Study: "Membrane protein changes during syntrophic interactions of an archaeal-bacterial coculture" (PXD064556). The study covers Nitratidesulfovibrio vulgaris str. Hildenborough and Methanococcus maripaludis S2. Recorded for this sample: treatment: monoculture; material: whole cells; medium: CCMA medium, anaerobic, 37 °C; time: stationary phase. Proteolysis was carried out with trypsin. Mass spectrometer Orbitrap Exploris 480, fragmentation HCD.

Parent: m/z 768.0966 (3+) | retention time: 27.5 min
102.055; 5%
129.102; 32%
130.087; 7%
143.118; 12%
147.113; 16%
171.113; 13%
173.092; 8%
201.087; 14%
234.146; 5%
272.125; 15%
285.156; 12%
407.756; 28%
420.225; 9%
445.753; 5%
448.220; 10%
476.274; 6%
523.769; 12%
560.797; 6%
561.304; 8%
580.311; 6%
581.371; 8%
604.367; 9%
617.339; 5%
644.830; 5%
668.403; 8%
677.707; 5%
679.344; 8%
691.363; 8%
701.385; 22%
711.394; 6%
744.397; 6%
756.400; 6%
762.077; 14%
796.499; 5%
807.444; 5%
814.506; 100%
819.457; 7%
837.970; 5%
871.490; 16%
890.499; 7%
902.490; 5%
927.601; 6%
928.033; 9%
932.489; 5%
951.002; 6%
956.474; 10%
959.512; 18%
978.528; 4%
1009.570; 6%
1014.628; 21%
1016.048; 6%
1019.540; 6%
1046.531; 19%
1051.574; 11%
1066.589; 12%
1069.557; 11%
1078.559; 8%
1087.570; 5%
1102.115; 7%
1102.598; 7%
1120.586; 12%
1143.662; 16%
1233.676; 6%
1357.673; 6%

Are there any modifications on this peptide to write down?
No.

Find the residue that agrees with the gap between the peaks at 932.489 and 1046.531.
The peaks are 114.042 apart, matching asparagine (N) with residue mass 114.043.

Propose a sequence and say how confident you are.
VANYIKENNLESIPIKELSK
ID confidence: 0.99

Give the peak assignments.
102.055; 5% immonium E
129.102; 32% y1-18
130.087; 7% y1-17
143.118; 12% a2
147.113; 16% y1
171.113; 13% b2
173.092; 8% none
201.087; 14% none
234.146; 5% y2
272.125; 15% none
285.156; 12% b3
407.756; 28% y7^2
420.225; 9% a4
445.753; 5% none
448.220; 10% b4
476.274; 6% y4
523.769; 12% b9^2
560.797; 6% none
561.304; 8% b5
580.311; 6% b10^2
581.371; 8% PIKEL internal
604.367; 9% y5
617.339; 5% none
644.830; 5% b11^2
668.403; 8% PIKELS internal
677.707; 5% none
679.344; 8% b12-18^2
691.363; 8% none
701.385; 22% none
711.394; 6% y18^3
744.397; 6% none
756.400; 6% none
762.077; 14% none
796.499; 5% y7-18
807.444; 5% y14^2
814.506; 100% y7
819.457; 7% none
837.970; 5% none
871.490; 16% y15^2
890.499; 7% none
902.490; 5% none
927.601; 6% none
928.033; 9% y16^2
932.489; 5% b8
951.002; 6% none
956.474; 10% none
959.512; 18% none
978.528; 4% b17^2
1009.570; 6% y17^2
1014.628; 21% y9
1016.048; 6% none
1019.540; 6% none
1046.531; 19% b9
1051.574; 11% none
1066.589; 12% y18^2
1069.557; 11% none
1078.559; 8% none
1087.570; 5% none
1102.115; 7% y19^2
1102.598; 7% none
1120.586; 12% none
1143.662; 16% y10
1233.676; 6% none
1357.673; 6% b12-18